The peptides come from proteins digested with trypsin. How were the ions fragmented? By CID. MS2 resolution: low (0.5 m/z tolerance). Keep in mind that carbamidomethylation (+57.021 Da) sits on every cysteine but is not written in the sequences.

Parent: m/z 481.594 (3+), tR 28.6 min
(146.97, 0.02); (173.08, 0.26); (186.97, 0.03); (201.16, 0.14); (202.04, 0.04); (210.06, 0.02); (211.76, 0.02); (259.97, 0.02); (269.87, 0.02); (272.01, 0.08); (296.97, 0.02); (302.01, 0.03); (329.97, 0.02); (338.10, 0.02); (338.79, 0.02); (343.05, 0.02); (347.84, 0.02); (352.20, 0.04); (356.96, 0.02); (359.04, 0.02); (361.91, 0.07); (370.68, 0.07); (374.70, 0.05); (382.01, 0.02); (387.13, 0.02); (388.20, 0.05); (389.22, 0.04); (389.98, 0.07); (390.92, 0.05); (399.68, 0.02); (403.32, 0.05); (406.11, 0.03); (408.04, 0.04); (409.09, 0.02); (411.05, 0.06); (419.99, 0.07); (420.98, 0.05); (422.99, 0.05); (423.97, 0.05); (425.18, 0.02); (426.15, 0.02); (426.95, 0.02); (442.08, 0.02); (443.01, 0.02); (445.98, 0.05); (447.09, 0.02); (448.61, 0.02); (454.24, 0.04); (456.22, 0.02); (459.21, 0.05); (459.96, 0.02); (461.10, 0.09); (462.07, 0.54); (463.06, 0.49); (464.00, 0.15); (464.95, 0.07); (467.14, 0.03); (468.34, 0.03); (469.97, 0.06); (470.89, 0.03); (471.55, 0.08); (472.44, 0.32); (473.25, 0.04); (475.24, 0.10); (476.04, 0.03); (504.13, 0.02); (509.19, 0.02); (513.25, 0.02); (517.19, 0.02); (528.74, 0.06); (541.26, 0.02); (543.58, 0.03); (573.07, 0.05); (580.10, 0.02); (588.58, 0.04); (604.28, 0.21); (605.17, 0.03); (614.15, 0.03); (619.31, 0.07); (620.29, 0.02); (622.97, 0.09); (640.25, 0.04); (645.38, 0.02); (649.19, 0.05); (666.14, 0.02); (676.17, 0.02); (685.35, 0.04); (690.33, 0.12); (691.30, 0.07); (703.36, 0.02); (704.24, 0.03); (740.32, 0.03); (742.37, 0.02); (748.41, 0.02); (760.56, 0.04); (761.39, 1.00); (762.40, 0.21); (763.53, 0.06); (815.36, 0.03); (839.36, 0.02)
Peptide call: KHIEMTVSELQK (0.90)
Mods: none | Formula: C62H107N17O20S | Neutral mass: 1441.760 Da
Peak annotations: 388.20 [y3], 604.28 [y5], 703.36 [y6], 740.32 [b6], 605.17 [y5 iso1]